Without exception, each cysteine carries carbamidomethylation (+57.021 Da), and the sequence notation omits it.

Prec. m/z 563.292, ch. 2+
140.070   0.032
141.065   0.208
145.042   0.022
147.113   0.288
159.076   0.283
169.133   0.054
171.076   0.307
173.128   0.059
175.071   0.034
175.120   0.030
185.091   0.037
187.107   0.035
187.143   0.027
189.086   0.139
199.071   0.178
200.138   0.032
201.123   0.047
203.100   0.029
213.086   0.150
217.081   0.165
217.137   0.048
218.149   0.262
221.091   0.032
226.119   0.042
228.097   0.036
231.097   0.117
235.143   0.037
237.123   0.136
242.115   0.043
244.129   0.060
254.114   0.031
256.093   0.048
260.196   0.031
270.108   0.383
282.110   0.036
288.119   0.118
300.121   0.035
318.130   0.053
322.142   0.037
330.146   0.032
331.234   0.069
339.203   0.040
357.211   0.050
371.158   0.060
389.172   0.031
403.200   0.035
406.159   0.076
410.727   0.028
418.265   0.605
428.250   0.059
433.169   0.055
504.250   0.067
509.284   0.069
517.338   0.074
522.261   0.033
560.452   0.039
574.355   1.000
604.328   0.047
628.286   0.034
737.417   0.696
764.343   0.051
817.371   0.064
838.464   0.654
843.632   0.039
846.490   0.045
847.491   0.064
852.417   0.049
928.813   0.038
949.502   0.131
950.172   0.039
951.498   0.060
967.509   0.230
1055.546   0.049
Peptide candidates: {"ASETYGVSLAK": "99%"}
Modifications: none | Theoretical neutral mass: 1124.5714 Da | Matched intensity: 75% | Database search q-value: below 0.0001 | From protein: Universal stress protein (B9G79_03385, A0A1Z3N5C2) | Protein's organism: Bdellovibrio bacteriovorus | Neutral mass: 1124.569 Da | Order not fixed by the main ion series: A1-S2
Peak identities: 141.065 is b2-H2O, 147.113 is y1, 159.076 is b2, 187.107 is int(VS), 189.086 is int(SE-CO), 199.071 is int(SE-H2O), 200.138 is y2-H2O, 201.123 is y2-NH3, 203.100 is int(ET-CO), 213.086 is int(ET-H2O), 217.081 is int(SE), 218.149 is y2, 221.091 is int(YG), 226.119 is int(GVS-H2O), 231.097 is int(ET), 244.129 is int(GVS), 270.108 is b3-H2O, 288.119 is b3, 300.121 is int(SET-H2O), 318.130 is int(SET), 322.142 is int(TYG), 331.234 is y3, 357.211 is int(GVSL), 371.158 is b4-H2O, 389.172 is b4, 410.727 is y8-H2O(2+), 418.265 is y4, 517.338 is y5, 574.355 is y6, 737.417 is y7, 838.464 is y8, 949.502 is y9-H2O, 967.509 is y9

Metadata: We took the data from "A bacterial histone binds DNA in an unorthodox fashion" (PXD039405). The sample: organism: Bdellovibrio bacteriovorus; material: cells; extract: whole cell extract; method: Q Exactive, HCD, 120 min gradient. Cleavage enzyme: trypsin. Ions fragmented via HCD.